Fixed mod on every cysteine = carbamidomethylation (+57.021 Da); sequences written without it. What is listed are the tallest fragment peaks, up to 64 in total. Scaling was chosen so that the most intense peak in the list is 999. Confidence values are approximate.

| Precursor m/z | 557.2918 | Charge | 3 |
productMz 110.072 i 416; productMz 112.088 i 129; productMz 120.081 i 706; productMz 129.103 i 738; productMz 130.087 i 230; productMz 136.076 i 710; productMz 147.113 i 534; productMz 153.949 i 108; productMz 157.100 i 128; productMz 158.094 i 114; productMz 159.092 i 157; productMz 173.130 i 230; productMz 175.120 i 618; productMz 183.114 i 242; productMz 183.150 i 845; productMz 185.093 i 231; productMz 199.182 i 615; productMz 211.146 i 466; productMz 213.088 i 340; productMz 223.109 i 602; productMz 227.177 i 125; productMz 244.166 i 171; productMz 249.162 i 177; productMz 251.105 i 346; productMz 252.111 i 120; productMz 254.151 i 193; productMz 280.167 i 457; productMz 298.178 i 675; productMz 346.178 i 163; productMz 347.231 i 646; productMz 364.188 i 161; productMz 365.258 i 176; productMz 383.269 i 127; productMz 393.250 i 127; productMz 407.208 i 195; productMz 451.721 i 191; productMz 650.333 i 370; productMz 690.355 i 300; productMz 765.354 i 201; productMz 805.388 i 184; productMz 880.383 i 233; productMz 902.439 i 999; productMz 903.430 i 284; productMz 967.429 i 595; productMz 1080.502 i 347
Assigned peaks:
* 175.12 = y1
* 407.21 = y3
* 650.33 = y5
* 765.35 = y6
* 880.38 = y7
* 967.43 = y8
* 1080.50 = y9
* 227.18 = b2
* 158.09 = y1-NH3
* 199.18 = a2
* 346.18 = LSY-H2O internal
* 364.19 = LSY internal
* 112.09 = imm. R-NH3
* 136.08 = imm. Y
Best candidate: LLSYILSDDKDMTR [firm]
Chemical formula: C72H120N18O25S | Calculated mass: 1668.8393 Da | Explained intensity: 29% | Cleavage: one end was not made by the enzyme

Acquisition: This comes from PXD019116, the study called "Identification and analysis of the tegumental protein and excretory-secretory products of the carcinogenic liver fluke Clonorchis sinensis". The study covers Rattus norvegicus and Clonorchis sinensis. Experimental condition: time: adult stage. The proteins had been digested by trypsin. Instrument for these spectra: LTQ Orbitrap Elite.